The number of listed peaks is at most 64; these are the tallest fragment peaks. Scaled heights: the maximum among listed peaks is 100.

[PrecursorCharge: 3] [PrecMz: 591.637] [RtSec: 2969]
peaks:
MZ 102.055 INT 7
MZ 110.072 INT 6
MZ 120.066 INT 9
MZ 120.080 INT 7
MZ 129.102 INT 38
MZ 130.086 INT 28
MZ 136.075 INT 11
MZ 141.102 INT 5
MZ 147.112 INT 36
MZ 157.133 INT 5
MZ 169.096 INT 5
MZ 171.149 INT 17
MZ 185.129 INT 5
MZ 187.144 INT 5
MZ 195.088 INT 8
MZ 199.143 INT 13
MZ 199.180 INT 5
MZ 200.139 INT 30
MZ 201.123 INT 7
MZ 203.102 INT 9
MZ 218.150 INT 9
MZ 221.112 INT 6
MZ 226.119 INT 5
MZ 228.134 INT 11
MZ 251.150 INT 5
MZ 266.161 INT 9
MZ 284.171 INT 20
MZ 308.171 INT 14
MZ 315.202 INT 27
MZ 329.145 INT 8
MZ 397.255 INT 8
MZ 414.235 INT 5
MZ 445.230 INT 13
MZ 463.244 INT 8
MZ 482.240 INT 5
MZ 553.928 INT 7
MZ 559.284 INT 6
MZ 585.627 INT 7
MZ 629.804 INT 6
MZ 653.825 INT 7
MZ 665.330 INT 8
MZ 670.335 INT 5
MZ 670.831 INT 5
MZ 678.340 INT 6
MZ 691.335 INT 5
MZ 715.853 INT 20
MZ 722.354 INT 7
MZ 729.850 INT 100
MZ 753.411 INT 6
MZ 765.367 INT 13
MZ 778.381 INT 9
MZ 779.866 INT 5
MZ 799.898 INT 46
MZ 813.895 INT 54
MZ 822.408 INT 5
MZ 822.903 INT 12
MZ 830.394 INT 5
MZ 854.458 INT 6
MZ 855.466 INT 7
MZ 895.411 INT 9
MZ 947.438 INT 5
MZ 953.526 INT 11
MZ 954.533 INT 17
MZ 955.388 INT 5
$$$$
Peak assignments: y1 at 147.112; y2 at 218.150; y3 at 315.202; b12^2 at 665.330; b13^2 at 729.850; b14^2 at 778.381; b15^2 at 813.895; y1-H2O at 129.102; y1-NH3 at 130.086; y2-H2O at 200.139; y2-NH3 at 201.123; parent-H2O^3 at 585.627; imm E at 102.055; imm F at 120.080
Shortlist:
1. (ac)-ATARTFGPEREAEPAK (prob. 90%)
Molecular formula: C76H121N23O26; Monoisotopic mass: 1771.8853 Da; Share of listed intensity explained: 45%; Cleavages seen: 4 of 15; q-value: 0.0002; Protein match: Nischarin (NISCH, Q9Y2I1); Residues: 2-17; Organism: Homo sapiens; Residues the ladder does not order: A1-A12

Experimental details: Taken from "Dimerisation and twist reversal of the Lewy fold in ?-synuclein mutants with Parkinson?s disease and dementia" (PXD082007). The analysed material came from Homo sapiens. Sample conditions: material: brain; extract: sarkosyl-insoluble fraction; method: label-free LC-MS/MS, Q Exactive Plus. Cleaved with trypsin. Note that fragmentation was by HCD.